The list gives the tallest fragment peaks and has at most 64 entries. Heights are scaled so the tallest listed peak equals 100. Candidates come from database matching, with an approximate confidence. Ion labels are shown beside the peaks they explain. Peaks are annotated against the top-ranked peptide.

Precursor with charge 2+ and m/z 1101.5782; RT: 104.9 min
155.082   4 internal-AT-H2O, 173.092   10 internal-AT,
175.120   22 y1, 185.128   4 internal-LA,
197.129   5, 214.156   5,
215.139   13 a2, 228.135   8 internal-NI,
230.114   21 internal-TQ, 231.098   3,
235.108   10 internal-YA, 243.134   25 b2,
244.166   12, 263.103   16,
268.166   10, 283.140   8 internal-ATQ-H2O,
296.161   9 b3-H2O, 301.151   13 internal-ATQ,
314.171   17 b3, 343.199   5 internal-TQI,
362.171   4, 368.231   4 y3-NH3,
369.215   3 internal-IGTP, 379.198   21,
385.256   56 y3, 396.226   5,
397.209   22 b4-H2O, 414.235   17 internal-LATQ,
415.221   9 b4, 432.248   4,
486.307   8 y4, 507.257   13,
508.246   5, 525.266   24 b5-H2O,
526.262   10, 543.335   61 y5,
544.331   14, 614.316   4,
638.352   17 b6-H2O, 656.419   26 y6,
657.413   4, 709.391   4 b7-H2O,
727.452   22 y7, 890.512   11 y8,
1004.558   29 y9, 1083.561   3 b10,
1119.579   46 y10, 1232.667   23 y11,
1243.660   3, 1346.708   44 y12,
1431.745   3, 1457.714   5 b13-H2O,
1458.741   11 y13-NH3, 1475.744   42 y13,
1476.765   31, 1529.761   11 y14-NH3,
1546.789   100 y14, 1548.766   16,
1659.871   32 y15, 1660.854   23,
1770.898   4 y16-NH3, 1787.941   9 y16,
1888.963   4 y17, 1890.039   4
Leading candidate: ELATQIAENIDNYAIGTPIR (prob. 0.99)
PTMs: none
Formula: C96H156N26O33
Precursor mass error: +4.1 ppm
Cleavages seen: 17 of 19
Protein's organism: Paracoccus denitrificans
Precursor neutral mass: 2201.142 Da
Residues the ladder does not order: E1-L2, P18-I19

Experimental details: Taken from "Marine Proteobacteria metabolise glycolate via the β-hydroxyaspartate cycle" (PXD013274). The material is from Paracoccus denitrificans PD1222. Experimental condition: strain: PD1222; material: cells; time: mid-exponential phase; extract: SDS lysate, tryptic peptides (SP3). Proteolysis: trypsin. Acquisition was done on Q Exactive.